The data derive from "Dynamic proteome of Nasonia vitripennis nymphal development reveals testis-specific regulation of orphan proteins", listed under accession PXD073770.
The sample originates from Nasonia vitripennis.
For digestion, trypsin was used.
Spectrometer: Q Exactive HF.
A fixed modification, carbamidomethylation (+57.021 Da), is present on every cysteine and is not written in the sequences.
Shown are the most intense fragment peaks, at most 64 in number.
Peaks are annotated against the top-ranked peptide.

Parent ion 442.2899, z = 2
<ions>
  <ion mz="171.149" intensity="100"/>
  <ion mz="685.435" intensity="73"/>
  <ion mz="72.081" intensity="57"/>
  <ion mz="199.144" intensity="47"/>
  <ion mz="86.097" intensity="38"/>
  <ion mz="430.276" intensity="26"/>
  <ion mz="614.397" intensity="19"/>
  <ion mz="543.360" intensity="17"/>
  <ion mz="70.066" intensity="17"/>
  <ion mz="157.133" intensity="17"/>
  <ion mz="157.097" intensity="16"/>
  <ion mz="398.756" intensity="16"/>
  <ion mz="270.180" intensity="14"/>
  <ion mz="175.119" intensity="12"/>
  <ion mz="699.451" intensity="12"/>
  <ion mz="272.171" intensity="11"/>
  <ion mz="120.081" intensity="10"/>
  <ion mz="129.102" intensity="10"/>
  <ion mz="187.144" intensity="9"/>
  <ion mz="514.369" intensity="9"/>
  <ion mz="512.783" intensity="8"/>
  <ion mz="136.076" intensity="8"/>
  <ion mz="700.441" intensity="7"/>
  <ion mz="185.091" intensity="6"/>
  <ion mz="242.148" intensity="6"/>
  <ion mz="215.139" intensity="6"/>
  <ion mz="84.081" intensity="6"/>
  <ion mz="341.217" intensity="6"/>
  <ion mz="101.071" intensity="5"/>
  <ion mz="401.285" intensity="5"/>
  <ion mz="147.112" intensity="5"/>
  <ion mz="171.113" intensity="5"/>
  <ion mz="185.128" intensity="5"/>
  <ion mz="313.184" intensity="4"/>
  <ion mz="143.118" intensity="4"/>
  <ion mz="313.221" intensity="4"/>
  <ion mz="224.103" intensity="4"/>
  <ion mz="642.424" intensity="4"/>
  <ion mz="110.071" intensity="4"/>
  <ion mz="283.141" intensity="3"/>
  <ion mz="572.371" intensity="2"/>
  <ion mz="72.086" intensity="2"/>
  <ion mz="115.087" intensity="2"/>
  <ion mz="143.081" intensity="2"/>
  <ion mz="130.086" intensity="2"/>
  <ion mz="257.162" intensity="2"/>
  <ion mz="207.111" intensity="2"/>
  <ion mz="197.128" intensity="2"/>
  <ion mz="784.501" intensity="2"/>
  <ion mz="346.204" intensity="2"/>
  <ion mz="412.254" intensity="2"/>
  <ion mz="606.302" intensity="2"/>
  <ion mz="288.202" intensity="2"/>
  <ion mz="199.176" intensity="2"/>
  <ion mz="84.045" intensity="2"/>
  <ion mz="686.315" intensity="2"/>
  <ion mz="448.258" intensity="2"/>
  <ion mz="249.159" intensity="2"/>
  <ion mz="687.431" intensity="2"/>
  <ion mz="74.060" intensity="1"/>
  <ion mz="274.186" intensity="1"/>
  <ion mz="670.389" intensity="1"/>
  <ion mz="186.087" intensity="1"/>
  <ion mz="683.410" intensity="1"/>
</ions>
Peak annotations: 175.119 y1; 274.186 y2; 430.276 y4; 543.360 y5; 614.397 y6; 685.435 y7; 784.501 y8; 199.144 b2; 270.180 b3; 341.217 b4; 257.162 y2-NH3; 171.149 a2; 313.221 a4; 115.087 internal AA-CO; 129.102 internal GV-CO; 143.081 internal AA; 143.118 internal VA-CO; 157.097 internal GV; 157.133 internal AI-CO; 171.113 internal VA; 185.128 internal AI; 242.148 internal VAA; 313.184 internal AAIG; 72.081 immonium V; 86.097 immonium L/I
ID: VVAAIGVVR, probability 99%
Formula: C40H74N12O10; Calculated monoisotopic mass: 882.5651 Da; Mass error: +0.2 ppm; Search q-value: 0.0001
Looks chimeric with: SPGQILLR, charge 2, m/z 442.27; its peaks: 185.091 b2; 288.202 y2; 401.285 y3; 514.369 y4; 642.424 y5; 699.451 y6